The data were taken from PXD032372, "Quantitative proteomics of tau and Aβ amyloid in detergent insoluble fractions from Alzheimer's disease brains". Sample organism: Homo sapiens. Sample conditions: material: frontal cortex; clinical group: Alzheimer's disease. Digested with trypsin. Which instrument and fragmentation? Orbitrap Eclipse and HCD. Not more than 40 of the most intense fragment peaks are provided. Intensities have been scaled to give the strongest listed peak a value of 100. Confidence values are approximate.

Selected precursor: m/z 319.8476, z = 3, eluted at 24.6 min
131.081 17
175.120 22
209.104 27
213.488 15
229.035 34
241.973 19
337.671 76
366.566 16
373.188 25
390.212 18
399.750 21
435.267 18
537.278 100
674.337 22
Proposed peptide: VLAHFSQR
Estimated confidence: 0.99
Mods: none | Chemical formula: C43H68N14O11 | Calculated monoisotopic mass: 956.5192 Da | Precursor error: +1.8 ppm | Matched intensity: 67% | Bond coverage: 5 of 7 | Protein match: PH and SEC7 domain-containing protein 1 (PSD, A5PKW4) | Residues: 628-635 | Species: Homo sapiens | Neutral mass: 956.521 Da
Fragment assignments:
* 175.12 = y1
* 390.21 = y3
* 537.28 = y4
* 674.34 = y5
* 337.67 = y5++
* 373.19 = y6++
* 209.10 = int(AH)